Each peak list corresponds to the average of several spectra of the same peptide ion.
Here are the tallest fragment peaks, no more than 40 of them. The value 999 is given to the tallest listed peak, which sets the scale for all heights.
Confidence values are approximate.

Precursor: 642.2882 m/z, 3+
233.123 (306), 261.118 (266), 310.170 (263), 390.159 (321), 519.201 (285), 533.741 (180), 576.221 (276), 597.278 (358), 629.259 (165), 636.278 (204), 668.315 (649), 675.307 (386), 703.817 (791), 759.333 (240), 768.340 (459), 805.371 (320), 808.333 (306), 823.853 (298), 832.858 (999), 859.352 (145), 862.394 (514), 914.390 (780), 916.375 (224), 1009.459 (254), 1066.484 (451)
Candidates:
- PYEEGPWGFGHAGTEYK, 99%
Modifications: none
Chemical formula: C90H117N21O27
Calculated mass: 1923.8428 Da
Explained intensity: 100%
Cleavages seen: 12 of 16
Peak identities:
233.123 306 a2
261.118 266 b2
310.170 263 y2
390.159 321 b3
519.201 285 b4
533.741 180 y10 2+
576.221 276 b5
597.278 358 y5
629.259 165 b11 2+
636.278 204 prec-H2O 3+
668.315 649 y6
675.307 386 y12 2+
703.817 791 y13 2+
759.333 240 y14-H2O 2+
768.340 459 y14 2+
805.371 320 y7
808.333 306 b15 2+
823.853 298 y15-H2O 2+
832.858 999 y15 2+
859.352 145 b7
862.394 514 y8
914.390 780 y16 2+
916.375 224 b8
1009.459 254 y9
1066.484 451 y10

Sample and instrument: The biological source of the sample is Zea mays. Fragmentation by CID.